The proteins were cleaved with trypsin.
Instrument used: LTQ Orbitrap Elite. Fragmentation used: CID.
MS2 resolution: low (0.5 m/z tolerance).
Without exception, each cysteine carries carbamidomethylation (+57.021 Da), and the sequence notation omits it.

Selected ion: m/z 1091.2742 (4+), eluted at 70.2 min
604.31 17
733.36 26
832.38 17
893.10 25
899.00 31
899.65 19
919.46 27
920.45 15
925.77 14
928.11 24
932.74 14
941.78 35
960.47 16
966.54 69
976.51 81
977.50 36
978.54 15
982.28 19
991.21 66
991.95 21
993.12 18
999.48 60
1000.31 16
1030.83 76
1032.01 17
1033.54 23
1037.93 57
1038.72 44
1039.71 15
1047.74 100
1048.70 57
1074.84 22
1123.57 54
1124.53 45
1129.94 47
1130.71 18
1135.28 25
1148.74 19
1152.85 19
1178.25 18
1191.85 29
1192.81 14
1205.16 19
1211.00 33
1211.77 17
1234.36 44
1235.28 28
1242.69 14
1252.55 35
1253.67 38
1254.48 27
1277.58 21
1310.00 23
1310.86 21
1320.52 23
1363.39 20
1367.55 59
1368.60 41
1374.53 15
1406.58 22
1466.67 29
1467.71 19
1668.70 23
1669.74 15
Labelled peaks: 604.31 is y5, 733.36 is y6 +E, 832.38 is y7 +V, 919.46 is y8 +S, 976.51 is y9 +G, 1123.57 is y10 +F, 1252.55 is y11 +E, 1367.55 is y12 +D, 1466.67 is y13 +V, 1668.70 is y15 +SD, 1135.28 is y20 2+, 1191.85 is y21 2+ +L, 1310.00 is y23 2+ +HV, 1033.54 is b9, 1374.53 is b12 +PED, 991.21 is b17 2+, 1047.74 is b18 2+ +L, 1152.85 is b20 2+ +PL, 1234.36 is b21 2+ +Y, 899.00 is b23 3+ +KV, 928.11 is b24 3+ +S, 966.54 is b25 3+ +D, 999.48 is b26 3+ +V, 1129.94 is b29 3+ +DEF, 1148.74 is b30 3+ +G, 1253.67 is b33 3+ +SVE, 920.45 is y8 13C, 977.50 is y9 13C, 1124.53 is y10 13C, 1368.60 is y12 13C, 1467.71 is y13 13C, 1669.74 is y15 13C
Leading candidate: EDNREFGGKPEDEQLHVLPLYKVSDVDEFGSVEAQEEK (very strong)
Mods: none
Theoretical neutral mass: 4361.0612 Da
Precursor error: +1.5 ppm
Share of listed intensity explained: 60%
Bond coverage: 18 of 37
Organism: Homo sapiens
Precursor neutral mass: 4361.068 Da